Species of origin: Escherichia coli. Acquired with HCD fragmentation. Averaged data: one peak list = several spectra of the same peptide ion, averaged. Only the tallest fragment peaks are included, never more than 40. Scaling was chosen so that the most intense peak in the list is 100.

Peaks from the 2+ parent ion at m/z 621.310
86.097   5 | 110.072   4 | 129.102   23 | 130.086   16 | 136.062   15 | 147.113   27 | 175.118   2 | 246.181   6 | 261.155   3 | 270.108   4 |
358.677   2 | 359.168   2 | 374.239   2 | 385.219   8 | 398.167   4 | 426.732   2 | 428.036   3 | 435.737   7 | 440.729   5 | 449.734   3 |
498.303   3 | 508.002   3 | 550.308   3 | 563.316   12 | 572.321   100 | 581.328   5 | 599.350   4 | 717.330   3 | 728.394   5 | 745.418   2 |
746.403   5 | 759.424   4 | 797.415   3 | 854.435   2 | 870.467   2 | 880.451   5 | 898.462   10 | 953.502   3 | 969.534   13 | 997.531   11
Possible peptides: {"RLDITES[Phospho]TVK": "80%", "RLDITEST[Phospho]VK": "15%"}
From protein: Nitrate/nitrite response regulator protein NarL (narL, P0AF28) | Location: 179-188
Explained peaks (first sequence): 86.097 Imm-L/I; 129.102 y1-18; 130.086 y1-17; 147.113 y1; 246.181 y2; 385.219 b3; 449.734 b8-98^2+; 498.303 b4; 572.321 precursor-98^2+; 599.350 b5; 728.394 b6; 759.424 y7-98; 797.415 b7-98; 898.462 b8-98; 997.531 b9-98